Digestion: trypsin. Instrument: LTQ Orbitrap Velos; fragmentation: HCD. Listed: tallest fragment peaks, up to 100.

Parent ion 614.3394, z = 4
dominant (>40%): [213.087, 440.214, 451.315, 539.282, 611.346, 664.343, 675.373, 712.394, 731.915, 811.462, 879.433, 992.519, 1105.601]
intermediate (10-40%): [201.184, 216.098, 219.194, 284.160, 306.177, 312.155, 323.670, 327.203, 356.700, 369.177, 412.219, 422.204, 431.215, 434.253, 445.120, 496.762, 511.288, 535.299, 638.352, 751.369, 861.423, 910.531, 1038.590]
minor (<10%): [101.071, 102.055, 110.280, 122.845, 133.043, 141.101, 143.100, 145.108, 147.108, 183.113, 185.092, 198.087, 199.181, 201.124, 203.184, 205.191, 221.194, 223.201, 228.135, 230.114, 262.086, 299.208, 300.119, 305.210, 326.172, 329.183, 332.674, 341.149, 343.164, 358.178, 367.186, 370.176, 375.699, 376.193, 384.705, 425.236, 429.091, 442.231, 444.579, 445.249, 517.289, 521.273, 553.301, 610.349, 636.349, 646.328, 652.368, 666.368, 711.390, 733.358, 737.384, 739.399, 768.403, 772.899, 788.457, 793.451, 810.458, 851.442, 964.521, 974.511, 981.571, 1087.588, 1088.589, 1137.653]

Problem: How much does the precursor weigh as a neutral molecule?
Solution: 2453.328 Da, found by subtracting 1.00728 from the m/z and multiplying the difference by 4.

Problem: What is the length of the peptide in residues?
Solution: 17 residues in total.

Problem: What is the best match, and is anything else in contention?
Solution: (itraq8)-ETESQLLPDVGAVVTC(cam)K(itraq8) - 99%

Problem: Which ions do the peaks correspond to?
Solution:
451.315 y(1) +K(itraq8)
611.346 y(2) +C(cam)
306.177 y(2)++
712.394 y(3) +T
356.700 y(3)++
811.462 y(4) +V
910.531 y(5) +V
981.571 y(6) +A
1038.590 y(7) +G
1137.653 y(8) +V
675.373 y(10)++ +PD
731.915 y(11)++ +L
788.457 y(12)++ +L
434.253 b(1) +(itraq8)-E
535.299 b(2) +T
664.343 b(3) +E
751.369 b(4) +S
879.433 b(5) +Q
992.519 b(6) +L
1105.601 b(7) +L
793.451 y(4)-H2O
511.288 y(7)-NH3++
666.368 y(10)-H2O++
517.289 b(2)-H2O
646.328 b(3)-H2O
733.358 b(4)-H2O
861.423 b(5)-H2O
974.511 b(6)-H2O
1087.588 b(7)-H2O
636.349 a(3)
851.442 a(5)
964.521 a(6)
183.113 VT-H2O internal
185.092 PD-CO internal
198.087 SQ-H2O internal
201.124 VT internal
213.087 PD internal
216.098 SQ internal
228.135 VGA internal
262.086 TC(cam) internal
312.155 PDV internal
326.172 LPD internal
327.203 VGAV internal
329.183 SQL internal
343.164 DVGA internal
369.177 PDVG internal
425.236 LPDV internal
440.214 PDVGA internal
539.282 PDVGAV internal
101.071 immonium Q
102.055 immonium E
133.043 immonium C(cam)
305.210 tag ion
370.176 PDVG internal M+1
1088.589 b(7)-H2O M+1

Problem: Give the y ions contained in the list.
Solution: y1, y2, y3, y4, y5, y6, y7, y8, y10, y11 and y12.

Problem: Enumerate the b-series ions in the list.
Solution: b1, b2, b3, b4, b5, b6 and b7.